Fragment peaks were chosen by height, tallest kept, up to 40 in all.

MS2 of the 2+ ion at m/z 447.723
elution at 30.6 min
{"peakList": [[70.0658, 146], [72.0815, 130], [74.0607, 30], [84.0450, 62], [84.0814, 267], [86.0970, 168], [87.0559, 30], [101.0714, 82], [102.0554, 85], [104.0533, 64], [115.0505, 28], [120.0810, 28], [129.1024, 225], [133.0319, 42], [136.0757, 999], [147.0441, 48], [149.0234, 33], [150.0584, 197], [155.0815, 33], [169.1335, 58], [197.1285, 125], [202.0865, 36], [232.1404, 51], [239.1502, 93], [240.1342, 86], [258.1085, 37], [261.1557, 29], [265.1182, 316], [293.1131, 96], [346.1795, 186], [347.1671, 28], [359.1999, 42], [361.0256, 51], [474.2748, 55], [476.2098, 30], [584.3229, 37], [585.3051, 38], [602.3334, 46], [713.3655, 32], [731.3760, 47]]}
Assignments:
- 70.0658: Imm-P
- 72.0815: Imm-V
- 84.0450: Imm-E-H2O
- 84.0814: Imm-K-NH3
- 101.0714: Imm-Q
- 102.0554: Imm-E
- 104.0533: Imm-M
- 136.0757: Imm-Y
- 150.0584: y1
- 169.1335: int PV-CO
- 197.1285: int PV
- 258.1085: int EQ
- 265.1182: a2
- 293.1131: b2
- 346.1795: y3
- 474.2748: y4
- 585.3051: y5-NH3
- 602.3334: y5
- 713.3655: y6-H2O
- 731.3760: y6
Proposed peptides:
* YEQKPVM (very strong)
Mods: none
Explained intensity: 73%
Bond coverage: 5 of 6
Protein: Vitellogenin-6 (vit-6, P18948)
Location: 1323-1329
Protein's organism: Caenorhabditis elegans
Precursor neutral mass: 893.431 Da
Order not fixed by the main ion series: P5-V6

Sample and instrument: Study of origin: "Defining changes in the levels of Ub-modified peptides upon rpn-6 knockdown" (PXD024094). Sample source (organism): Caenorhabditis elegans. Worms lysed in urea, trypsin digested, diGly (K-ε-GG) antibody enrichment of Ub-peptides, C18 StageTip cleanup, label-free LC-MS/MS on Q Exactive Plus. Conditions of this sample: material: whole worms; genotype: wild type; time: day 5 of adulthood; extract: diGly (K-ε-GG) peptide enrichment; treatment: rpn-6 RNAi. Protease for the digest: trypsin. Dissociation method: HCD.